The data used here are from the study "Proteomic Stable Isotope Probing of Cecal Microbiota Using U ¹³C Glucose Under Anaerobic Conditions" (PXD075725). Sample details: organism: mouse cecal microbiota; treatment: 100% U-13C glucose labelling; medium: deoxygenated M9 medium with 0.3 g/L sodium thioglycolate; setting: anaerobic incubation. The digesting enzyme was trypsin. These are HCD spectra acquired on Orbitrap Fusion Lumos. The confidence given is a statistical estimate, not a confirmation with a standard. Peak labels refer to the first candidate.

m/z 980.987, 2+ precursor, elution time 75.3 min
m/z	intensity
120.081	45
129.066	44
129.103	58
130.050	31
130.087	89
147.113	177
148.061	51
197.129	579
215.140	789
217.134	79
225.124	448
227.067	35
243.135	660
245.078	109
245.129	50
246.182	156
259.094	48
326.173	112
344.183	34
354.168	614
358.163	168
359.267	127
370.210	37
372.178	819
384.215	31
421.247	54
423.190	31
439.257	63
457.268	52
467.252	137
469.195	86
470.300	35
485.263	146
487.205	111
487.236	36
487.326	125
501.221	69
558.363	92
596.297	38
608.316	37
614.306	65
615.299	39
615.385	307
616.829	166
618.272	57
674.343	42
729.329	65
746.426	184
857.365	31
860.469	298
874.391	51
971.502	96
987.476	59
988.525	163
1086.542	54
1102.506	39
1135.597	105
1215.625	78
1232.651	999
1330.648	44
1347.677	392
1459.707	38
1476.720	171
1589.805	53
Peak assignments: 147.11 [y1 +K], 246.18 [y2 +V], 359.27 [y3 +L], 487.33 [y4 +Q], 558.36 [y5 +A], 615.39 [y6 +G], 746.43 [y7 +M], 860.47 [y8 +N], 988.53 [y9 +Q], 1135.60 [y10 +F], 1232.65 [y11 +P], 616.83 [y11 2+], 1347.68 [y12 +D], 674.34 [y12 2+], 1476.72 [y13 +E], 1589.81 [y14 +L], 243.14 [b2 +EI], 372.18 [b3 +E], 485.26 [b4 +L], 614.31 [b5 +E], 729.33 [b6 +D], 129.10 [y1-H2O], 130.09 [y1-NH3], 470.30 [y4-NH3], 971.50 [y9-NH3], 1215.63 [y11-NH3], 608.32 [y11-NH3 2+], 1330.65 [y12-NH3], 1459.71 [y13-NH3], 225.12 [b2-H2O], 354.17 [b3-H2O], 467.25 [b4-H2O], 596.30 [b5-H2O], 215.14 [a2], 344.18 [a3], 457.27 [a4], 129.07 [internal-GA], 217.13 [internal-PF-CO], 227.07 [internal-ED-H2O], 245.08 [internal-ED], 245.13 [internal-PF], 358.16 [internal-LED], 370.21 [internal-GAQL], 487.21 [internal-ELED], 487.24 [internal-PFQN], 618.27 [internal-PFQNM], 120.08 [imm F]
Proposed peptide: EIELEDPFQNMGAQLVK, probability 0.99
PTMs: none; Theoretical neutral mass: 1959.9612 Da; Residues the ladder does not order: E1-I2